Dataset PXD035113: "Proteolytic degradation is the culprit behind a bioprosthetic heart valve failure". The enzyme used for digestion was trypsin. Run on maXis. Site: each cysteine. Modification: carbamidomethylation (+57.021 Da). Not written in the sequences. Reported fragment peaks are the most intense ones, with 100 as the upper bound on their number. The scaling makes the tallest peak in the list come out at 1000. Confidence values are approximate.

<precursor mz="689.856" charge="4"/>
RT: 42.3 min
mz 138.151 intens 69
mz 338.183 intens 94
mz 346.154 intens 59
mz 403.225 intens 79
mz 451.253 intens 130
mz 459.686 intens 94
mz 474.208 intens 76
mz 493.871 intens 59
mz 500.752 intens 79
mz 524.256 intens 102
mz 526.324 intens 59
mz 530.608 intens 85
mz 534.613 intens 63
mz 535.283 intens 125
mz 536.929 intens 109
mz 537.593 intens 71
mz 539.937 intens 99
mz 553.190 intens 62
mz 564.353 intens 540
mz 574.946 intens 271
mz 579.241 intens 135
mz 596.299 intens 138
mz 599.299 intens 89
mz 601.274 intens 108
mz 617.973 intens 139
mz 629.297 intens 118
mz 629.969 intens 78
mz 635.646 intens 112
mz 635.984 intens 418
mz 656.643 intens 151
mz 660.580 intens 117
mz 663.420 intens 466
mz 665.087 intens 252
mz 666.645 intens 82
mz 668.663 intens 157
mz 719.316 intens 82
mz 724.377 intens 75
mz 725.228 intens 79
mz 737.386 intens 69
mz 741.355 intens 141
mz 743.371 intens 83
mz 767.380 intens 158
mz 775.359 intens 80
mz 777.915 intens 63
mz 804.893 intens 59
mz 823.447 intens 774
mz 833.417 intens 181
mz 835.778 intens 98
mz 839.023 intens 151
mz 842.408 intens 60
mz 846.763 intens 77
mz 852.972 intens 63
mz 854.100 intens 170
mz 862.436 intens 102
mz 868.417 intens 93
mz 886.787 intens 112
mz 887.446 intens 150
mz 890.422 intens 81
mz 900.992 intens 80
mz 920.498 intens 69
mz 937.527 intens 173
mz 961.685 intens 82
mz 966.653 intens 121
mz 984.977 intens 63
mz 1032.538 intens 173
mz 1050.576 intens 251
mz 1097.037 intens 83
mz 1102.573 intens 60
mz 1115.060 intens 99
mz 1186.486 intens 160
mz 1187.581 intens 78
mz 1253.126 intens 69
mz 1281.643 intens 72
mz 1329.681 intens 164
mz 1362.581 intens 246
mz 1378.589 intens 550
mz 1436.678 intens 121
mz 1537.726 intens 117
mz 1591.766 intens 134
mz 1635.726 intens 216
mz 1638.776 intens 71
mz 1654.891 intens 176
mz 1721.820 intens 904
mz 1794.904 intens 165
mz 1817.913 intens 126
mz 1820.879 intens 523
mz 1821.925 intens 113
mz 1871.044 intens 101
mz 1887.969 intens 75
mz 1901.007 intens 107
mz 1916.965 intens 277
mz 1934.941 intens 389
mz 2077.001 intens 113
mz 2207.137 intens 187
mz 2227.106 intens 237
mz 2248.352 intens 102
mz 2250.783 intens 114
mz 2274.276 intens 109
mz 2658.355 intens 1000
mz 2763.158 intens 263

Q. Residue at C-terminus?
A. R, arginine.

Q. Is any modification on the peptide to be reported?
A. Nope.

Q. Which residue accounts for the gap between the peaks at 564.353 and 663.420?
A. The separation is 99.067, consistent with valine (V) at residue mass 99.068.

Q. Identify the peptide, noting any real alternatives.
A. VPGLYYFVYHASHTANLCVLLYR
Probability: 0.99

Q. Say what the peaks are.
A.
338.183 → y_2
564.353 → y_4
663.420 → y_5
665.087 → y_22⁴⁺
823.447 → y_6
854.100 → y_21³⁺
1032.538 → y_17²⁺
1050.576 → y_8
1097.037 → b_19²⁺
1102.573 → b_9
1817.913 → y_15
1820.879 → b_16
1916.965 → y_16
2227.106 → y_18